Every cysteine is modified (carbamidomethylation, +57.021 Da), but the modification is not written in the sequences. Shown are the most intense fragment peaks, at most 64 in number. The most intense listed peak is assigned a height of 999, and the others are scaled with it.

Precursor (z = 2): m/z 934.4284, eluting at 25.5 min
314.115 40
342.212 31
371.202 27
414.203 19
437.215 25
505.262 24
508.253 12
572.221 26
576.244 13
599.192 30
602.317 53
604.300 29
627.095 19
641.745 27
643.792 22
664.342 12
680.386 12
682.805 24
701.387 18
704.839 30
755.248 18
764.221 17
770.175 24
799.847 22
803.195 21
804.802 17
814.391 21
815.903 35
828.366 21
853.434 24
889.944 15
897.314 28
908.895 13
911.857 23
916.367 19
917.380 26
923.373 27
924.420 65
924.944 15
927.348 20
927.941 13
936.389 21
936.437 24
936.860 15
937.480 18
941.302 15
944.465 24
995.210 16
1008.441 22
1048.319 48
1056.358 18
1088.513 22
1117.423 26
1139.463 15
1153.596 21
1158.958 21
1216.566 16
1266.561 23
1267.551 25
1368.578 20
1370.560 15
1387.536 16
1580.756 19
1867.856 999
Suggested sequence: (-17.03)-QEPGEKQEEEVPTQEK, 0.90
Modified residues: cyclisation to pyroglutamate on the N-terminus; Theoretical neutral mass: 1866.8483 Da; Precursor mass error: -3.2 ppm; Intensity explained: 48%; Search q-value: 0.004; Precursor neutral mass: 1866.842 Da
Fragment ions:
505.262 y_4
602.317 y_5
701.387 y_6
1088.513 y_9
1216.566 y_10
814.391 y_14(2+)
1266.561 b_11
1867.856 precursor

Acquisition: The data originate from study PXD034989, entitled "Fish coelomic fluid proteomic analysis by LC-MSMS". The proteins had been digested by trypsin. The instrument was timsTOF Pro.